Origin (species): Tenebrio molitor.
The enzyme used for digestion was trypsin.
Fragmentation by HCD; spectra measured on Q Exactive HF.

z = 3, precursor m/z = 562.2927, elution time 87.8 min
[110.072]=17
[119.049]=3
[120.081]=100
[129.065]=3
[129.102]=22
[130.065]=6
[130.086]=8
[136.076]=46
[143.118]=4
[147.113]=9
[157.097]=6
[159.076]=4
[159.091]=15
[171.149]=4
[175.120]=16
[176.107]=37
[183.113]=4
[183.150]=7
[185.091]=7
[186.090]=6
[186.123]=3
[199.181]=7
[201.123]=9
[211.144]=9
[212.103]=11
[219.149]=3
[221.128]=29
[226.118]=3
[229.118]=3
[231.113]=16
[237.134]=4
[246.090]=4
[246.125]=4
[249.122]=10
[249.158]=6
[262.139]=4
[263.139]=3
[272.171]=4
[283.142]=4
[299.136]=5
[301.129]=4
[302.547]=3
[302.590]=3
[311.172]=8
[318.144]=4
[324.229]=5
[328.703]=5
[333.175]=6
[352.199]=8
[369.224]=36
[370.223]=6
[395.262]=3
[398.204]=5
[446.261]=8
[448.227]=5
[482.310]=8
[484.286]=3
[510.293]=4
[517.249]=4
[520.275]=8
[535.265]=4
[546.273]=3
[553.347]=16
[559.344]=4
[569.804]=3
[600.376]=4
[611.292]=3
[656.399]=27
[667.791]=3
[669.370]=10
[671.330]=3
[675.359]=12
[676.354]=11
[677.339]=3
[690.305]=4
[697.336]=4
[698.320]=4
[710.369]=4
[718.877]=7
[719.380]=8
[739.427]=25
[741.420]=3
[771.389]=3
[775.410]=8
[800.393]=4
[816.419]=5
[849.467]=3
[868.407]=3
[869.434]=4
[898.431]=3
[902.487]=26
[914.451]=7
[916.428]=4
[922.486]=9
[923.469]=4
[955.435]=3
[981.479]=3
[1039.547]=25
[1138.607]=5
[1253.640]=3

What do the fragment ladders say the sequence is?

The neutral mass is 1683.856 Da for the 3+ precursor at m/z 562.2927.

y series read C-terminus first; origin at water plus a proton (19.018):
y1 175.120: +156.102 = R
y2 272.171: +97.051 = P
y3 369.224: +97.053 = P
y4 482.310: +113.086 = L/I
y5 553.347: +71.037 = A
y6 739.427: +186.080 = W
y7 902.487: +163.060 = Y
y8 1039.547: +137.060 = H
y9 1138.607: +99.060 = V
Between the last y ion and the whole peptide (MH+): 546.26 = a gap (residues unknown)

Partial sequence: <546.26>VHYWALPPR. Any L could be I.

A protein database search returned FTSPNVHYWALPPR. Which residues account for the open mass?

546.26: FTSPN, 546.244 by calculation
Its calculated mass is 1683.852 Da, and the precursor gives 1683.856.

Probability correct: 0.99
Assigned peaks: y1 175.120, y2 272.171, y3 369.224, y4 482.310, y5 553.347, y6 739.427, y7 902.487, y8 1039.547, y8²⁺ 520.275, y9 1138.607, y9²⁺ 569.804, y11²⁺ 675.359, y12²⁺ 718.877, b2 249.122, y3-NH3 352.199, y12-NH3²⁺ 710.369, b2-H2O 231.113, b3-H2O 318.144, a2 221.128, int SP-CO 157.097, int LP-CO 183.150, int SP 185.091, int LP 211.144, int PN 212.103, int VH 237.134, int SPN 299.136, int HY 301.129, int PNV 311.172, int SPNV 398.204, int PNVH 448.227, int PNVHY 611.292, immonium H 110.072, immonium F 120.081, immonium Y 136.076, immonium W 159.091, y12²⁺+i 719.380
Probable second peptide in the scan: KQGGLGQMNIPLLADK, charge 3, m/z 561.65; its peaks: y1 147.113, y2 262.139, y3 333.175, y4 446.261, b5 484.286, y5 559.344, y6 656.399, b7 669.370, b9 914.451